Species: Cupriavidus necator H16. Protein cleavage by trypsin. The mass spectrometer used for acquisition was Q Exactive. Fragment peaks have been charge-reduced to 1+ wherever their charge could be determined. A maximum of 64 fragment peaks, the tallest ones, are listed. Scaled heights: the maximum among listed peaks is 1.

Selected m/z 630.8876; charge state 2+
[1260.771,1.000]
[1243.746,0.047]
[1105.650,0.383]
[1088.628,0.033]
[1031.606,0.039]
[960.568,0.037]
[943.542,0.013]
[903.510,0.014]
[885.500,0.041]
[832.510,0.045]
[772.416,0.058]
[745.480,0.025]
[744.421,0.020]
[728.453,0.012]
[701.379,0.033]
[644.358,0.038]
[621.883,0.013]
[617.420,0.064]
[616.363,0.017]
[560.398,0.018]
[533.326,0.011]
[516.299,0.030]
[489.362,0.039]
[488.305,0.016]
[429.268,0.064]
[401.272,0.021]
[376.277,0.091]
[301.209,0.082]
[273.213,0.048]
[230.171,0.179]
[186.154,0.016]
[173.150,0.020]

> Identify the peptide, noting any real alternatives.
[+229.1629]-AQSQGALK[+229.1629]
Confidence: 99%
Other possibilities: none

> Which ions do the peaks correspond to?
230.171 (intact tag); 273.213 (a1); 301.209 (b1); 376.277 (y1); 401.272 (a2); 429.268 (b2); 488.305 (a3); 489.362 (y2); 516.299 (b3); 560.398 (y3); 616.363 (a4); 617.420 (y4); 621.883 (p-H2O^2); 644.358 (b4); 701.379 (b5); 728.453 (y5-NH3); 744.421 (a6); 745.480 (y5); 772.416 (b6); 832.510 (y6); 885.500 (b7); 943.542 (y7-NH3); 960.568 (y7); 1260.771 (p)

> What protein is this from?
Glyceraldehyde-3-phosphate dehydrogenase (gapA, Q0K700), residues 263 to 270.